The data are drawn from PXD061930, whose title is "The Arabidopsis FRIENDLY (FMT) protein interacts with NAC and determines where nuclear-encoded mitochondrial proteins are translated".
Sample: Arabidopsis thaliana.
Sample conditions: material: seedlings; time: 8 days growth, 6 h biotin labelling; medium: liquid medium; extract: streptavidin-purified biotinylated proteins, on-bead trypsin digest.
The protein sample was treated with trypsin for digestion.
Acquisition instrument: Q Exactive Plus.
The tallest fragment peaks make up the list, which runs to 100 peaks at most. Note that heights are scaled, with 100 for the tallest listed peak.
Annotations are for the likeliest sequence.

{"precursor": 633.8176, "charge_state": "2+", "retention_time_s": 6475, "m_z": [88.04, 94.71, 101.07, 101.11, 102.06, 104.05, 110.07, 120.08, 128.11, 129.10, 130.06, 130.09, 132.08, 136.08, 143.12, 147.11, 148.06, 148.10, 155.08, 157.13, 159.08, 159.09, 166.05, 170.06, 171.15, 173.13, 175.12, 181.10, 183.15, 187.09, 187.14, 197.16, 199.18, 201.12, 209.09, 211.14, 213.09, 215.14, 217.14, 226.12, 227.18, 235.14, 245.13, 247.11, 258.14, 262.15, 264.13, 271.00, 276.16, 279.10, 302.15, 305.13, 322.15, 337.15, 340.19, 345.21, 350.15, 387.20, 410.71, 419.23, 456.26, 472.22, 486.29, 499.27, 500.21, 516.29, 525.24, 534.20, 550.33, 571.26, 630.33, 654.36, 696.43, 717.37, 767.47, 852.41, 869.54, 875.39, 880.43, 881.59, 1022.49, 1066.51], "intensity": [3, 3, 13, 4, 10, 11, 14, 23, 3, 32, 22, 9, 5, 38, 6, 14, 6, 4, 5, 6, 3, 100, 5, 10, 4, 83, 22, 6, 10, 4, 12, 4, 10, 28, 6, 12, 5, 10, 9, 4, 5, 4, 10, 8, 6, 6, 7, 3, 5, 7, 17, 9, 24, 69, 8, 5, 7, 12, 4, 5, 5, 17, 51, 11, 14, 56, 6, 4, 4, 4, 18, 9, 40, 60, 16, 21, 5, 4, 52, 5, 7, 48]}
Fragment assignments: 120.08 -> imm(F) | 136.08 -> imm(Y) | 159.09 -> imm(W) | 173.13 -> a2 | 175.12 -> y1 | 201.12 -> b2 | 245.13 -> int(PF) | 387.20 -> b3 | 499.27 -> y4-NH3 | 516.29 -> y4 | 525.24 -> y8-NH3²⁺ | 630.33 -> y5 | 717.37 -> y6 | 880.43 -> y7 | 1066.51 -> y8
Peptide candidates:
#1 SIWYSNPPFR | almost certain
Molecular formula: C61H83N15O15
Calculated mass: 1265.6193 Da
Mass error: +1.1 ppm
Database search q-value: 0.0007
Peptide ends: one end was not made by the enzyme
Stretches of unproven order: S1-I2, P7-F9